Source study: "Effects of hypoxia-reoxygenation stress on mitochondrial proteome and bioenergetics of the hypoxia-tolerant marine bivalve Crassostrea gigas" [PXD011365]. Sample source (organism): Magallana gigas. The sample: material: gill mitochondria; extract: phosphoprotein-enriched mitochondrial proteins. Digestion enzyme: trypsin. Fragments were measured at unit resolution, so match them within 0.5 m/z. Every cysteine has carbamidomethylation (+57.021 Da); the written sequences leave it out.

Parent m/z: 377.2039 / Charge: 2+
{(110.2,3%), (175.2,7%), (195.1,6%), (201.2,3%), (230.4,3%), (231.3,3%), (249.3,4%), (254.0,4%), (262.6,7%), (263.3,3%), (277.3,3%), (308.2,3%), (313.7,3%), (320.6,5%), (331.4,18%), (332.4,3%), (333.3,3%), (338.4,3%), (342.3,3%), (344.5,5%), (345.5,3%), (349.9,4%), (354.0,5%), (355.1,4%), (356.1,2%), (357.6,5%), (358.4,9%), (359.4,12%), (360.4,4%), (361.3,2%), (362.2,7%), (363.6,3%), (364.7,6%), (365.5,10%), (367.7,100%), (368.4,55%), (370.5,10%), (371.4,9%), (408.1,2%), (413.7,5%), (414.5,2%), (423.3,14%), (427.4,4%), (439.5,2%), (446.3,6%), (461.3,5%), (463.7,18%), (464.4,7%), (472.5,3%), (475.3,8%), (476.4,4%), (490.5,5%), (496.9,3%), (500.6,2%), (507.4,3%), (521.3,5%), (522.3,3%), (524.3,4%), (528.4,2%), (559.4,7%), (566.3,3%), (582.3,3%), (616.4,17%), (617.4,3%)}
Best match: HGIDVGR (confidence 99%)
PTMs: none
Precursor mass error: +0.4 ppm
Intensity explained: 28%
Bond coverage: 5 of 6
Residues the ladder does not order: V5-G6
Assignments: [(175.2, "y1"), (195.1, "b2"), (308.2, "b3"), (331.4, "y3"), (368.4, "precursor-H2O++"), (423.3, "b4"), (446.3, "y4"), (559.4, "y5"), (616.4, "y6"), (617.4, "y6 isotope")]